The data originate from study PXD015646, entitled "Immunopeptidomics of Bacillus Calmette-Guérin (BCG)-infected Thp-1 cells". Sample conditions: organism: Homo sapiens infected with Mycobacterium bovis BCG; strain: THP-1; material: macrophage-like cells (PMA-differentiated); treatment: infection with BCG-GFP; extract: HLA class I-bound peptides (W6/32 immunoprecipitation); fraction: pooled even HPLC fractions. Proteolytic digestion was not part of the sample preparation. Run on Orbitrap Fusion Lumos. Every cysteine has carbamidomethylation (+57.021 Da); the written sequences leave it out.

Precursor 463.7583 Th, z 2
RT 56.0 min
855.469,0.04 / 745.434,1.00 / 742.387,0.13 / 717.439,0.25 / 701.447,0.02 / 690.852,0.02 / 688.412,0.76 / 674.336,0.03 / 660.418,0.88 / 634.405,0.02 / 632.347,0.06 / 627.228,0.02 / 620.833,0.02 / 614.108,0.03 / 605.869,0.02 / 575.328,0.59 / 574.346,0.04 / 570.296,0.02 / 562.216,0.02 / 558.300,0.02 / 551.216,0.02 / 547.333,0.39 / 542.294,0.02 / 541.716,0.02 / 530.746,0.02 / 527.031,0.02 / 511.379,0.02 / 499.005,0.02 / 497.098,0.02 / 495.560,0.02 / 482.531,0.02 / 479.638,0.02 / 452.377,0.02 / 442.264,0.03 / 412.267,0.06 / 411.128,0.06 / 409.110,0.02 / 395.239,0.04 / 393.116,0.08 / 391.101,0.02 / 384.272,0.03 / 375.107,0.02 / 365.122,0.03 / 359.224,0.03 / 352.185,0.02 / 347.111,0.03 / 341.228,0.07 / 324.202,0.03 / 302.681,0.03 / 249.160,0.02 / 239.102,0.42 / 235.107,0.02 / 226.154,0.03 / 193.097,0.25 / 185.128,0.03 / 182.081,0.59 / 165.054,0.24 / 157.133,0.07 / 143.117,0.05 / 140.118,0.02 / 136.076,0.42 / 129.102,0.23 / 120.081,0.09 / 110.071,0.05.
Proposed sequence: ALRAYLGY (99%)
Modified residues: none; Elemental formula: C44H67N11O11; Precursor error: -0.1 ppm; Share of listed intensity explained: 76%; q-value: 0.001; Measured neutral mass: 925.502 Da; Order not fixed by the main ion series: none
Ions assigned:
855.469,0.04 = y(7) / 745.434,1.00 = b(7) / 742.387,0.13 = y(6) / 717.439,0.25 = a(7) / 701.447,0.02 = ? / 690.852,0.02 = ? / 688.412,0.76 = b(6) / 674.336,0.03 = ? / 660.418,0.88 = a(6) / 634.405,0.02 = ? / 632.347,0.06 = ? / 627.228,0.02 = ? / 620.833,0.02 = ? / 614.108,0.03 = ? / 605.869,0.02 = ? / 575.328,0.59 = b(5) / 574.346,0.04 = ? / 570.296,0.02 = ? / 562.216,0.02 = ? / 558.300,0.02 = b(5)-NH3 / 551.216,0.02 = ? / 547.333,0.39 = a(5) / 542.294,0.02 = ? / 541.716,0.02 = ? / 530.746,0.02 = ? / 527.031,0.02 = ? / 511.379,0.02 = ? / 499.005,0.02 = ? / 497.098,0.02 = ? / 495.560,0.02 = ? / 482.531,0.02 = ? / 479.638,0.02 = ? / 452.377,0.02 = ? / 442.264,0.03 = ? / 412.267,0.06 = b(4) / 411.128,0.06 = ? / 409.110,0.02 = ? / 395.239,0.04 = b(4)-NH3 / 393.116,0.08 = ? / 391.101,0.02 = ? / 384.272,0.03 = a(4) / 375.107,0.02 = ? / 365.122,0.03 = ? / 359.224,0.03 = ? / 352.185,0.02 = y(3) / 347.111,0.03 = ? / 341.228,0.07 = b(3) / 324.202,0.03 = b(3)-NH3 / 302.681,0.03 = ? / 249.160,0.02 = ? / 239.102,0.42 = y(2) / 235.107,0.02 = int AY / 226.154,0.03 = ? / 193.097,0.25 = ? / 185.128,0.03 = b(2) / 182.081,0.59 = y(1) / 165.054,0.24 = ? / 157.133,0.07 = a(2) / 143.117,0.05 = ? / 140.118,0.02 = ? / 136.076,0.42 = imm Y / 129.102,0.23 = ? / 120.081,0.09 = ? / 110.071,0.05 = ?.